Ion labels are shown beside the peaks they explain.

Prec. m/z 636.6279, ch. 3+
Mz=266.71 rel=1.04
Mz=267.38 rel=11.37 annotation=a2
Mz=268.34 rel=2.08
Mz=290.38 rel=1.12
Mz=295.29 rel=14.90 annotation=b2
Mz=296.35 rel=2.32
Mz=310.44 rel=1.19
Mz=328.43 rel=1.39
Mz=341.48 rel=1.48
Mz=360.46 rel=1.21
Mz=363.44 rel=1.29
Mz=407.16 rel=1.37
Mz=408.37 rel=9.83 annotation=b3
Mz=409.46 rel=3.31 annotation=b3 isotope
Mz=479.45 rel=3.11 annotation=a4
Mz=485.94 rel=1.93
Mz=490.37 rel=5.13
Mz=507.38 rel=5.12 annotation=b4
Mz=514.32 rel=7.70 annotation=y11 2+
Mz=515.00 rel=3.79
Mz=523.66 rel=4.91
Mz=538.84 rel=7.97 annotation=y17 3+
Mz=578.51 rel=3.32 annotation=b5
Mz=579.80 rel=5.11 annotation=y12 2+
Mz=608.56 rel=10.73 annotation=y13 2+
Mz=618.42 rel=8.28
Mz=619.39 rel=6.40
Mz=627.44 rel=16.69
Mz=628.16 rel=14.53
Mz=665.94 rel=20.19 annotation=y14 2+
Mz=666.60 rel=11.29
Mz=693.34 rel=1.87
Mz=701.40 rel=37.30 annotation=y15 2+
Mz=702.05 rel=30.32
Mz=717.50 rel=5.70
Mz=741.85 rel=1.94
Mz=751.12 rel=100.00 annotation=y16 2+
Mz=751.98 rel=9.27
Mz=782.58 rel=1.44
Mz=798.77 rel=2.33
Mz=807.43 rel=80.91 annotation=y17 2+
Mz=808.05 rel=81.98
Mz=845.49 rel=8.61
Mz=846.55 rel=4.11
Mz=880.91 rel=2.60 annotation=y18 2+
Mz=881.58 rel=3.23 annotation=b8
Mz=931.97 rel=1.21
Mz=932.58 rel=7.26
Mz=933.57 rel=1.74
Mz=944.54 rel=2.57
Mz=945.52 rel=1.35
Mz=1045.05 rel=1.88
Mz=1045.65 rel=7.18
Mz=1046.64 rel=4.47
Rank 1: FFIVADGMGGHAGGEEASR
Estimated probability: 0.99
Elemental formula: C82H122N24O27S; Precursor mass error: -0.7 ppm; Bonds covered: 8 of 18; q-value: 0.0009; Observed mass: 1906.862 Da

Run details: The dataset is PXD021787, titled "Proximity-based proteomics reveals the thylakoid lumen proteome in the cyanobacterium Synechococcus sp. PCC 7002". Species listed for the study: Synechococcus sp. and Picosynechococcus sp. PCC 7002. The sample: strain: PCC 7002; material: cells; medium: A+ medium, 37 °C, continuous light; treatment: biotin-phenol 2.5 mM 30 min then H2O2 10 mM 1 min (APEX2 labelling); extract: streptavidin enrichment of biotinylated proteins, on-bead trypsin digest. Protease: trypsin. Instrument: Q Exactive HF-X. MS2 resolution: low (0.5 m/z tolerance).